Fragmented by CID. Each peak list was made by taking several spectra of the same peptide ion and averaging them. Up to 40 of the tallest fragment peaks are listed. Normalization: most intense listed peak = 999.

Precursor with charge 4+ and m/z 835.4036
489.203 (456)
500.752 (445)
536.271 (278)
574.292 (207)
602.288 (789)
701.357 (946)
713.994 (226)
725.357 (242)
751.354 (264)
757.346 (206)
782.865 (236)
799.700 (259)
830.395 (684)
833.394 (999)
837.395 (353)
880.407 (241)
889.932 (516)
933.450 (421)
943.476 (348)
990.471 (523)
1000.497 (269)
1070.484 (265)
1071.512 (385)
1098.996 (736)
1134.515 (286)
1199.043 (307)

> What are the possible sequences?
SC[Carbamidomethyl]LQLVELGAAGC[Carbamidomethyl]NSITDAGISALADGC[Carbamidomethyl]HHIK
Confidence in the match: near certain
Also possible: -

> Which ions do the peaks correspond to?
751.354 y6
725.357 y14++
782.865 y15++
833.394 y16++
889.932 y17++
933.450 y18++
990.471 y19++
1070.484 y20++
713.994 y20+++
1098.996 y21++
1134.515 y22++
489.203 b4
602.288 b5
701.357 b6
830.395 b7
943.476 b8
1000.497 b9
574.292 a5

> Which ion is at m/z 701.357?
The ion b6 gives the peak at m/z 701.357; it corresponds to the first 6 residues (SCLQLV), charge 1+.

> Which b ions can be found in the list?
b4, b5, b6, b7, b8 and b9.

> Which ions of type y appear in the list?
y6, y14, y15, y16, y17, y18, y19, y20, y21 and y22.